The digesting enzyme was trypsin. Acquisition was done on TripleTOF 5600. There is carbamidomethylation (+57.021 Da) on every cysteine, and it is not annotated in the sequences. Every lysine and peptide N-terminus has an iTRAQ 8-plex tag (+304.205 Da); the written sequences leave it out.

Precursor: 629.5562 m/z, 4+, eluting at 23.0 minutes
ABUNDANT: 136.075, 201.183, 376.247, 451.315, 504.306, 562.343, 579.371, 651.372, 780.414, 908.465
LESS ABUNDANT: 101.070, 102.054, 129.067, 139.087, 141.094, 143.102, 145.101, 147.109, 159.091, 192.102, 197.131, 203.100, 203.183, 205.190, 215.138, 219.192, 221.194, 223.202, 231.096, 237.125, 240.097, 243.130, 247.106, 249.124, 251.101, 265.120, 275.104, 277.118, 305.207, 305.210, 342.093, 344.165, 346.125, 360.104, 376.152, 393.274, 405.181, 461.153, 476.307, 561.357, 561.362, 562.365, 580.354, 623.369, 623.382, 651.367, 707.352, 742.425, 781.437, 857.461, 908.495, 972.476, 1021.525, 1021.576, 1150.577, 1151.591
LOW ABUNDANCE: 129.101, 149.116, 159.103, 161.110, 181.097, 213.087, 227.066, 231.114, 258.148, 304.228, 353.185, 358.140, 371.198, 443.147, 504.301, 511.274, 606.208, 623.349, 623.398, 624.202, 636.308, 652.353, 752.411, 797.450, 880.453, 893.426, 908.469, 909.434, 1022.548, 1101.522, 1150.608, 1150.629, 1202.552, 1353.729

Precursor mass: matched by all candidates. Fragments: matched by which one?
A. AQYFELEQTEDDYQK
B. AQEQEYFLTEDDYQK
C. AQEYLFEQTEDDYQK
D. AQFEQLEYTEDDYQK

D

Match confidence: 99%
Fragment assignments: {"451.32": "y1", "579.37": "y2", "742.43": "y3", "857.46": "y4", "972.48": "y5", "1101.52": "y6", "376.25": "b1", "504.31": "b2", "651.37": "b3", "780.41": "b4", "908.47": "b5", "1150.61": "b7", "561.36": "y2-H2O", "562.34": "y2-NH3", "476.31": "a2", "623.38": "a3", "203.10": "int TE-CO", "213.09": "int TE-H2O", "215.14": "int LE-CO", "231.10": "int TE", "243.13": "int LE", "249.12": "int FE-CO", "277.12": "int FE", "342.09": "int EDD-H2O", "346.13": "int TED", "360.10": "int EDD", "101.07": "imm Q", "102.05": "imm E", "136.08": "imm Y", "305.21": "whole tag"}